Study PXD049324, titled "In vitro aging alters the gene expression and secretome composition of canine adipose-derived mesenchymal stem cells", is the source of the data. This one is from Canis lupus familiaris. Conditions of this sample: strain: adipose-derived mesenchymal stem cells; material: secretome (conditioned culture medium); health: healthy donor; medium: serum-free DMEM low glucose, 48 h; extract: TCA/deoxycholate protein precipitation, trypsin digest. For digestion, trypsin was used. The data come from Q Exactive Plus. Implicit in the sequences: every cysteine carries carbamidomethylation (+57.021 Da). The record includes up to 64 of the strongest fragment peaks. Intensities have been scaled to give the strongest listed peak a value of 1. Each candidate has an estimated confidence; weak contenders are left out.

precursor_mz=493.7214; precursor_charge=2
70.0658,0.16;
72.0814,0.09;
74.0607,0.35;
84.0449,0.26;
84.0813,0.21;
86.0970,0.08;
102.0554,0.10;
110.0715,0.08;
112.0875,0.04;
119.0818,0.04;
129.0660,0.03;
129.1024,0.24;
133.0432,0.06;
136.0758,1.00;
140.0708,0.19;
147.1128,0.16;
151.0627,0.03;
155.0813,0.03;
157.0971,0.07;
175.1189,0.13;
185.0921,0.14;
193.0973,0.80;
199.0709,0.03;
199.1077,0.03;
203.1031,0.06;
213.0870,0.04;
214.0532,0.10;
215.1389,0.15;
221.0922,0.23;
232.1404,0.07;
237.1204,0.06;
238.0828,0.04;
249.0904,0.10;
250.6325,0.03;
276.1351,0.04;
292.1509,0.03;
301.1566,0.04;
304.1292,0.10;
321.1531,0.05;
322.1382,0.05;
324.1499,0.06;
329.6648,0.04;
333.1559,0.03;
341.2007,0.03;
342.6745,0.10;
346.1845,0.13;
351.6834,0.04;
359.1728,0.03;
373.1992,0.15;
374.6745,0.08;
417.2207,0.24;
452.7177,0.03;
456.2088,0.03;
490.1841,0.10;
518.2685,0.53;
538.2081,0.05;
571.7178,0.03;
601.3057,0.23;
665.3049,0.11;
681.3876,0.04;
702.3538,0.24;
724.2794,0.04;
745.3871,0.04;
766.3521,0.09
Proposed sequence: GYTM[Oxidation]TANGR (confidence 99%)
Molecular formula: C39H63N13O15S | Monoisotopic mass: 985.4287 Da | Precursor mass error: -0.5 ppm | Intensity explained: 59% | Bonds covered: 7 of 8 | Order not fixed by the main ion series: G1-Y2
Peak annotations: 175.1189 = y1, 232.1404 = y2, 346.1845 = y3, 417.2207 = y4, 518.2685 = y5, 665.3049 = y6, 333.1559 = y6²⁺, 766.3521 = y7, 221.0922 = b2, 322.1382 = b3, 250.6325 = y5-H2O²⁺, 601.3057 = y6-CH4SO, 301.1566 = y6-CH4SO²⁺, 324.1499 = y6-H2O²⁺, 702.3538 = y7-CH4SO, 374.6745 = y7-H2O²⁺, 456.2088 = y8-H2O²⁺, 304.1292 = b3-H2O, 193.0973 = a2, 249.0904 = internal TM[Oxidation], 74.0607 = imm(T), 112.0875 = imm(R-NH3), 136.0758 = imm(Y)